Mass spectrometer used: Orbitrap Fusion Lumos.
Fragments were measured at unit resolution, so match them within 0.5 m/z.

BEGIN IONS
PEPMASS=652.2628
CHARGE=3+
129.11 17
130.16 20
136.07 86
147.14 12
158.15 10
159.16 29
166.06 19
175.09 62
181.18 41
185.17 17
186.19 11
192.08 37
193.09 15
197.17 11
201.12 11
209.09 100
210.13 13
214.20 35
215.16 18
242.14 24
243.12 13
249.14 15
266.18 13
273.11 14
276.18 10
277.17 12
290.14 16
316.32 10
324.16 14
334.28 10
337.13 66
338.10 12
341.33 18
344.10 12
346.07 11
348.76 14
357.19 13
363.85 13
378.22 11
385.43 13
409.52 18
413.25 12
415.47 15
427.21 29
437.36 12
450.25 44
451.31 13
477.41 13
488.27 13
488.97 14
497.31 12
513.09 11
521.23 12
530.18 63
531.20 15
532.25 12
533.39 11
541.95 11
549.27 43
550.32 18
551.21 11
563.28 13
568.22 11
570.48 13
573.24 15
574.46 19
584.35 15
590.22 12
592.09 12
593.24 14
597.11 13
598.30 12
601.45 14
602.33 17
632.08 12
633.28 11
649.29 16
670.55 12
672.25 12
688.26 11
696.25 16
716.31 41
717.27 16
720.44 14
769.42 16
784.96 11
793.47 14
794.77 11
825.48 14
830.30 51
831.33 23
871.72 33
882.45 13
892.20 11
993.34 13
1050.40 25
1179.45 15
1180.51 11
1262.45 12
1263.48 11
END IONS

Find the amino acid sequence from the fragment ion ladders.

The precursor at m/z 652.2628, charge 3+, has a neutral mass of 1953.767 Da.

Stepping through the y ions from the C-terminus, beginning from water plus a proton (19.018):
y1 175.09: +156.07 = R
y2 290.14: +115.05 = D
y3 427.21: +137.07 = H
y4 530.18: +102.97 = C
y5 716.31: +186.13 = W
y6 830.30: +113.99 = N
From the end of the y ladder to the whole peptide (MH+): 1124.47 = an unread stretch

b series (read from the N-terminus; start 1.007, a proton):
b2 209.09: +208.08 = a gap consistent with A + H
b3 337.13: +128.04 = K/Q
b4 450.25: +113.12 = L/I
b5 549.27: +99.02 = V
b6 696.25: +146.98 = a mass that would fit F, or M(+15.99)

Given the precursor mass, the b ion at 696.25 and the y ion at 830.30 break bonds that are 429.23 apart: an unread stretch

These singly charged ions give only part of the sequence: [gap 208.08](K/Q)LV[gap 146.98][gap 429.23]NWCHDR. L is written for L/I.

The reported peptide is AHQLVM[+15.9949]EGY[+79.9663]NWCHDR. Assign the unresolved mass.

AH weighs 208.096, for the gap of 208.08.
M[+15.9949] weighs 147.035, for the gap of 146.98.
EGY[+79.9663] weighs 429.094, for the gap of 429.23.
Total: 1953.765 Da calculated, 1953.767 Da from the precursor.

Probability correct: 99%
Peak assignments:
| m/z | ion |
|---|---|
| 175.09 | y1 |
| 290.14 | y2 |
| 427.21 | y3 |
| 214.20 | y3(2+) |
| 530.18 | y4 |
| 716.31 | y5 |
| 830.30 | y6 |
| 209.09 | b2 |
| 337.13 | b3 |
| 450.25 | b4 |
| 549.27 | b5 |
| 696.25 | b6 |
| 348.76 | b6(2+) |
| 413.25 | b7(2+) |
| 563.28 | b9(2+) |
| 273.11 | y2-17 |
| 181.18 | a2 |
| 159.16 | W immonium |
| 451.31 | b4+i |
| 531.20 | y4+i |
| 550.32 | b5+i |
| 717.27 | y5+i |
| 831.33 | y6+i |